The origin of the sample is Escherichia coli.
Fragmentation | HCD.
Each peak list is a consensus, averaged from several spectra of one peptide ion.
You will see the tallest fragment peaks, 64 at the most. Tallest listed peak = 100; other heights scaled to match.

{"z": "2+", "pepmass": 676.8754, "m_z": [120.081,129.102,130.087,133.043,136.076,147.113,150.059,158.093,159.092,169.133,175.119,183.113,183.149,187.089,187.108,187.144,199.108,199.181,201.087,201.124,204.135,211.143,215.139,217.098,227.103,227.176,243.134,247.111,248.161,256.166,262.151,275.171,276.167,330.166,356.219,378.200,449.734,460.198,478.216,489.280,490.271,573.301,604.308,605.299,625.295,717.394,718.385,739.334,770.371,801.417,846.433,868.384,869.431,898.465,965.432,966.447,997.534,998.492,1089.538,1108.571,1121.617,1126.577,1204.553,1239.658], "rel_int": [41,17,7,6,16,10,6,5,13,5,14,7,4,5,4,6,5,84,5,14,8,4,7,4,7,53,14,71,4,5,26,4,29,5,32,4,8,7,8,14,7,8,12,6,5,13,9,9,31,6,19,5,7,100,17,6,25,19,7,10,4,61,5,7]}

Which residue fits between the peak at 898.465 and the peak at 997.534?
The spacing comes out at 99.069. That corresponds to valine (V), residue mass 99.068.

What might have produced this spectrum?
LIEVPVEYIAGK, carrying a sodium ion in place of a proton (+21.982 Da) at an undetermined site
ID confidence: very strong

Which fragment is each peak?
898.47	y8
199.18	a2
1126.58	y10
227.18	b2
356.22	b3
997.53	y9
136.08	Y immonium
243.13	internal-IE
1108.57	y10-H2O
573.30	y5
449.73	y8²⁺
215.14	internal-IE-CO
1239.66	y11
801.42	y7

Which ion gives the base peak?
m/z 898.465 is assigned as y8, that is, the last 8 residues (PVEYIAGK), charge 1+.

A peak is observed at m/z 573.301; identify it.
m/z 573.301 corresponds to y5, i.e. the last 5 residues (YIAGK), charge 1+.

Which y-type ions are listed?
y5, y7, y8, y9, y10 and y11.

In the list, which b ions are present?
b2 and b3.